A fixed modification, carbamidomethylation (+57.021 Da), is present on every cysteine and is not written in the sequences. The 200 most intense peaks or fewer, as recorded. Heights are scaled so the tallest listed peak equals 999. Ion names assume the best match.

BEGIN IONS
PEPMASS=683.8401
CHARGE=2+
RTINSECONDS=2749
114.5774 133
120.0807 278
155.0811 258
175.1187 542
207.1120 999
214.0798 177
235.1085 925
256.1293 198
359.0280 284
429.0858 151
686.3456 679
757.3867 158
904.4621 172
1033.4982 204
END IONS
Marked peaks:
175.1187	y1
904.4621	y8
1033.4982	y9
235.1085	b2
207.1120	a2
120.0807	immonium F
Candidate: SFVETSYAAVHR (90%)
Mods: none | Calculated mass: 1365.6677 Da | Explained intensity: 60% | Bonds covered: 4 of 11 | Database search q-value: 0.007 | Observed mass: 1365.666 Da | Stretches of unproven order: S1-F2, T5-H11

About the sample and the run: Organism of origin: Microbacterium sp. LEw-1055. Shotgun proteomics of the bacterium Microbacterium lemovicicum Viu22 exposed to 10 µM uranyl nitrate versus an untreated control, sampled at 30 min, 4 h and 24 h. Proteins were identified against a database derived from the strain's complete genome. Conditions of this sample: strain: Viu22. The protease used was trypsin. MS instrument: Q Exactive HF.